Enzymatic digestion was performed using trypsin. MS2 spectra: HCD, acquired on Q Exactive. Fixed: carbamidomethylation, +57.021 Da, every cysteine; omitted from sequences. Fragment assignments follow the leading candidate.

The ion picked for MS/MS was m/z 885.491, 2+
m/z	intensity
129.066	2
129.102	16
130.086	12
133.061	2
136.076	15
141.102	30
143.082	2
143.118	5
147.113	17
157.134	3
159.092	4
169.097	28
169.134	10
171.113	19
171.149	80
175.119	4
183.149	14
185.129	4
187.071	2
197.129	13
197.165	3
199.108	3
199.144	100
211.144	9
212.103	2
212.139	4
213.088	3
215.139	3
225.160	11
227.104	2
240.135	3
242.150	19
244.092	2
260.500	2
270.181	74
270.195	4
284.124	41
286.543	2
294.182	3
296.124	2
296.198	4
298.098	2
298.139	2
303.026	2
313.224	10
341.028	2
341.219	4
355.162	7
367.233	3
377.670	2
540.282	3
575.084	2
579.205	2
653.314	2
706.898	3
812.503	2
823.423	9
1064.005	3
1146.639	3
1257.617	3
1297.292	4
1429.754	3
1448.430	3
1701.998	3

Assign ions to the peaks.
y1 +K: 147.113
y2 +F: 294.182
y5 +TEE: 653.314
y7 +GL: 823.423
y10 +PIL: 1146.639
y13 +PAD: 1429.754
b2 +VV: 199.144
b3 +A: 270.181
b4 +A: 341.219
y1-H2O: 129.102
y1-NH3: 130.086
a2: 171.149
a4: 313.224
AP-CO internal: 141.102
AA internal: 143.082
VA-CO internal: 143.118
AP internal: 169.097
VA internal: 171.113
PI-CO internal: 183.149
AD internal: 187.071
LT-H2O internal: 197.129
PI internal: 211.144
DP internal: 213.088
LT internal: 215.139
AAP internal: 240.135
VAA internal: 242.150
PAD internal: 284.124
APAD internal: 355.162

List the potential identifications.
VVAAPADPILGLTEEFK
Reliability: 0.99

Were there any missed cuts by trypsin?
No.

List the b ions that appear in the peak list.
b2, b3 and b4.

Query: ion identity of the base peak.
The peak at m/z 199.144 is b2: the first 2 residues (VV), charge 1+.